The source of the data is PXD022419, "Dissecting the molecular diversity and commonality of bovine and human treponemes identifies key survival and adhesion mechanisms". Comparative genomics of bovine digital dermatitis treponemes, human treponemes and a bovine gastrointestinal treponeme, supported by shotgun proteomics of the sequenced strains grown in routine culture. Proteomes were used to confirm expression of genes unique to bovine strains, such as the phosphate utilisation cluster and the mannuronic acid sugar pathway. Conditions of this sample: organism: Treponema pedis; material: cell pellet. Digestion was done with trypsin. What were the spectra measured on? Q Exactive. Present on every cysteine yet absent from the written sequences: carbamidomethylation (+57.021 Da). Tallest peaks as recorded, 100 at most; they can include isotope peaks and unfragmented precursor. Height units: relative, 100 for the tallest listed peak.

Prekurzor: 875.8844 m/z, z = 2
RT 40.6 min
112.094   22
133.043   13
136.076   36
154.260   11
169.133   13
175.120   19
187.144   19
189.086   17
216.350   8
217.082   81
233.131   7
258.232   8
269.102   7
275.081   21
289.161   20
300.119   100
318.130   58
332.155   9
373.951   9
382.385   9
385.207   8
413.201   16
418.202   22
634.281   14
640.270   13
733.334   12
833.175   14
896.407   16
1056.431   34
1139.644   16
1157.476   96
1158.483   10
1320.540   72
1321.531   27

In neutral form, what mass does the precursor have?
Neutral mass = 2 × (m/z − 1.00728) = 1749.754 Da.

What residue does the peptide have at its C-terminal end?
It is arginine (R).

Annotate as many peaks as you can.
y1 175.120, y2 289.161, y3 418.202, y5 634.281, y6 733.334, y7 896.407, y8 1056.431, y9 1157.476, y10 1320.540, b2 217.082, b3 318.130, b3-H2O 300.119, b4-H2O 413.201, a2 189.086, imm(C(cam)) 133.043, imm(Y) 136.076, y9 13C 1158.483

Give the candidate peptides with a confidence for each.
SETIYTCYVTDENR, 0.99

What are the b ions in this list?
b2 and b3.

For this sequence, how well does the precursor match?
That is an error of +1.5 ppm, since the calculated m/z is 875.8831.

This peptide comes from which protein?
Magnesium transporter MgtE (mgtE, S5ZKX2, Treponema pedis), residues 164 to 177.